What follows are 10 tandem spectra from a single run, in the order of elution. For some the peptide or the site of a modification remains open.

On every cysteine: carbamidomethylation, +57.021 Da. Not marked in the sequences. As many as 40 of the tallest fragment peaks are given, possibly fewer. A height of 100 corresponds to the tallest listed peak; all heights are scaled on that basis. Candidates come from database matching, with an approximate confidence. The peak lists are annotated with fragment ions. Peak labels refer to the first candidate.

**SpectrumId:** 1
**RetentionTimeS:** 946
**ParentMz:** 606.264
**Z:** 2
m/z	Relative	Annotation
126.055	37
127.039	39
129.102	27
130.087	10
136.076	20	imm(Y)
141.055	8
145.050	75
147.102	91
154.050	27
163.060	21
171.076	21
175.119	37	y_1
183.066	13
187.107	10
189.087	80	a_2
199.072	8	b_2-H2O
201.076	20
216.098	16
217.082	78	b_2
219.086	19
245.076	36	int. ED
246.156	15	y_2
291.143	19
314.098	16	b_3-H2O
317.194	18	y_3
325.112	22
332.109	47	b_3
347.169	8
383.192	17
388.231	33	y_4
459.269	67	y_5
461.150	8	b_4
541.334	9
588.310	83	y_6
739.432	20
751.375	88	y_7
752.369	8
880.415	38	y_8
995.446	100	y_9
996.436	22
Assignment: SEDEYEAAAAR
Estimated probability: 99%
Molecular formula: C49H74N14O22
Bonds covered: 9 of 10
Order not shown by the fragments: S1-E2

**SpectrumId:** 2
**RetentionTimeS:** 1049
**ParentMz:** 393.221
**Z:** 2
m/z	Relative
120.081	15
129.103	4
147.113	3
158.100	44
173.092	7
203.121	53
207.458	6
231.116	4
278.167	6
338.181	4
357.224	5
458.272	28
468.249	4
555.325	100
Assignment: unidentified

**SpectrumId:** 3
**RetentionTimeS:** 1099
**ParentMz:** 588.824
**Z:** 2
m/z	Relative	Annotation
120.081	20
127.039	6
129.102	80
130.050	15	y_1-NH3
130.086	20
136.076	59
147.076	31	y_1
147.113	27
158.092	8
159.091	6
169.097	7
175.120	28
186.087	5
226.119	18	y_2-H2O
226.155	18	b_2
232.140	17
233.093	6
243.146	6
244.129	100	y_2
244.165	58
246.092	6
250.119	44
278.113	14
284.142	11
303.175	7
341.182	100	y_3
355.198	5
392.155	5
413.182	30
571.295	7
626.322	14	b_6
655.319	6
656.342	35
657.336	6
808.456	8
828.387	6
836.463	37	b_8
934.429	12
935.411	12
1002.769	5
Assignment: KPTQGNPLPPQ
Estimated probability: 99%
Molecular formula: C52H85N15O16
Bonds covered: 5 of 10
Order not shown by the fragments: K1-P2, T3-N6, P7-L8

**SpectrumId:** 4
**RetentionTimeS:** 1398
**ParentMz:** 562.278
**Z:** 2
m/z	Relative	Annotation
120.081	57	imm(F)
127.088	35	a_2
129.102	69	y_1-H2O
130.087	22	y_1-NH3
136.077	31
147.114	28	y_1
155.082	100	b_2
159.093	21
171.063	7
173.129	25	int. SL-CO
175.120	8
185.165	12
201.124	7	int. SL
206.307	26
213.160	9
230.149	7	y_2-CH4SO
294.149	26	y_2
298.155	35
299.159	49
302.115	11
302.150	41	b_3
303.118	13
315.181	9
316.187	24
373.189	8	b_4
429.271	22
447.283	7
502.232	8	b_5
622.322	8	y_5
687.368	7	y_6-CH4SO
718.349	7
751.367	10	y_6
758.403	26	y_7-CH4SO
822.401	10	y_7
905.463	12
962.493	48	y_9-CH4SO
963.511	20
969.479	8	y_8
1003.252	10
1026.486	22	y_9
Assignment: PGFAEQSLM[Oxidation]K
Estimated probability: 99%
Molecular formula: C49H78N12O16S
Bonds covered: 7 of 9
Order not shown by the fragments: Q6-L8

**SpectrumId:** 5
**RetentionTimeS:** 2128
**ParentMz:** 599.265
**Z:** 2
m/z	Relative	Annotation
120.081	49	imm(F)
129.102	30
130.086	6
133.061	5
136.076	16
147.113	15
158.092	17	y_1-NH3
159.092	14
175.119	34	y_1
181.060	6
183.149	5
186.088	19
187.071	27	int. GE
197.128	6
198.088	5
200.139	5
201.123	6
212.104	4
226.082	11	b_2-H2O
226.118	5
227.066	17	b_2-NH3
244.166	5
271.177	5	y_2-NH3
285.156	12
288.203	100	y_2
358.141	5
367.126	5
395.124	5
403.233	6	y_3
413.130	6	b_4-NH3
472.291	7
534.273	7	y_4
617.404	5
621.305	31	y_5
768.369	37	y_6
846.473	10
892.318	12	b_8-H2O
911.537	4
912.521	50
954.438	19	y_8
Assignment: QDGEFSMDLR
Estimated probability: 99%
Molecular formula: C49H76N14O19S
Bonds covered: 7 of 9
Order not shown by the fragments: Q1-D2, G3-E4

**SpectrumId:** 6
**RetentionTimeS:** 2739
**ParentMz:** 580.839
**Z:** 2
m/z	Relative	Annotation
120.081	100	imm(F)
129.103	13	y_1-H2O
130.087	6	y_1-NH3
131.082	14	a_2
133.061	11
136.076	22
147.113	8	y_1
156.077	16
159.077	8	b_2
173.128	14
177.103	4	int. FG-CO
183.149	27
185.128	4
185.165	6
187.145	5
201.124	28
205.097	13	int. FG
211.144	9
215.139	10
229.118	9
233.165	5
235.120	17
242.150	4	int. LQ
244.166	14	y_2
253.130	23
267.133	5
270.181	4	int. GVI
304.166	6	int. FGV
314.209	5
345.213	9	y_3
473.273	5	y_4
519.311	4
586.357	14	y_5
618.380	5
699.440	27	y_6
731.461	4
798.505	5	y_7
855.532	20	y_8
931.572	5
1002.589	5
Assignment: SAFGVILQTPK
Estimated probability: 99%
Molecular formula: C54H89N13O15
Bonds covered: 9 of 10
Order not shown by the fragments: S1-A2

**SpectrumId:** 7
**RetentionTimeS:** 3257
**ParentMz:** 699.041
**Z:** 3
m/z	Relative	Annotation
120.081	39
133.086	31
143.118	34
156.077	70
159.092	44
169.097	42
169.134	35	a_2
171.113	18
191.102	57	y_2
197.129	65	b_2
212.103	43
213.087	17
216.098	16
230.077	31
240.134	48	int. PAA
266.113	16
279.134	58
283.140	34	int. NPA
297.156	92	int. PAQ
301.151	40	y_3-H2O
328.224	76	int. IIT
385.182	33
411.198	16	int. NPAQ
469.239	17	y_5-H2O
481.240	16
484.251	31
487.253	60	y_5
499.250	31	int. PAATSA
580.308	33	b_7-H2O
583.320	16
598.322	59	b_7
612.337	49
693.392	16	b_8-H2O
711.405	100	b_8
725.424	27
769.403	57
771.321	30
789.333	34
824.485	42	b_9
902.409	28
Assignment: VPAATSAIITNDGIGINPAQTA
Estimated probability: 90%
Molecular formula: C90H151N25O32
Bonds covered: 6 of 21
Order not shown by the fragments: V1-P2, A3-A7, T10-N17, P18-Q20, T21-A22

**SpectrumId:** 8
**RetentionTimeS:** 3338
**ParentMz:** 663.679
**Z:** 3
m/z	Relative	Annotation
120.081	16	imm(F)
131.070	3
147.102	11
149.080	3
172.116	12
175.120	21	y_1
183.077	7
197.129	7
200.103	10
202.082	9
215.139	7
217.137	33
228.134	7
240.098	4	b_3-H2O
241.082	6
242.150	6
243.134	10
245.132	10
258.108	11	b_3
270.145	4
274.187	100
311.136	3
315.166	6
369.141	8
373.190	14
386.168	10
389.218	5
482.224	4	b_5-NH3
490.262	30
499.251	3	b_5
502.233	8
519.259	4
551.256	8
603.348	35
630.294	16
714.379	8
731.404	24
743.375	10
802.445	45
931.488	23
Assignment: AGEIQFVAENAESRAQLR
Estimated probability: 50%
Close rivals: AGEQIFVAENAESRAQLR, probability 10%
Two adjacent residues could be the other way round.

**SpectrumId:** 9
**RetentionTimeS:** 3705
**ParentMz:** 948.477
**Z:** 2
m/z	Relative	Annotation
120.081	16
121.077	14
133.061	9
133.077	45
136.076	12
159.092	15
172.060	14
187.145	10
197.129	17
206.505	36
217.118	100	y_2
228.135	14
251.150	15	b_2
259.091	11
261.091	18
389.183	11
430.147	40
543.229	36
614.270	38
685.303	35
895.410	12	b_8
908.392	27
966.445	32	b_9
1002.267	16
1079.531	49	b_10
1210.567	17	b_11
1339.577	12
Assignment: HLEGLSEEAIMELNLPT
Estimated probability: 90%
Molecular formula: C82H134N20O29S
Bonds covered: 6 of 16
Order not shown by the fragments: H1-L2, E3-E8, E12-L15, P16-T17

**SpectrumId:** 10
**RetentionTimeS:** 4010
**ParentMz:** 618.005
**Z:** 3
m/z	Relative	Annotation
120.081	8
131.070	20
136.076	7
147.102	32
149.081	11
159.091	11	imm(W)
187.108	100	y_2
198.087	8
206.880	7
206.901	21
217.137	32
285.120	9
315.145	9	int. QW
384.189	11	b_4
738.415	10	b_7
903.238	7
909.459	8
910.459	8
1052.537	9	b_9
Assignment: SPAQILQWQVLSNTVPA
Estimated probability: 90%
Molecular formula: C84H134N22O25
Bonds covered: 4 of 16
Order not shown by the fragments: S1-Q4, I5-Q7, W8-Q9, V10-V15, P16-A17

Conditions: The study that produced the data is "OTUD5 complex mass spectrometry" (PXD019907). The biological source of the sample is Homo sapiens. Nuclear extracts of stable Flag-OTUD5 Hep3B cells; anti-Flag M2 bead immunoprecipitation; LC-MS/MS on Q Exactive HF (75 min gradient). Sample details: strain: Hep3B; material: nuclear extract; genotype: stable Flag-OTUD5 overexpression; treatment: bait: Flag-OTUD5; medium: DMEM with 10% FBS; extract: anti-Flag M2 immunoprecipitation. Enzymatic digestion was performed using trypsin. Instrument used: Q Exactive HF. Fragmentation used: HCD.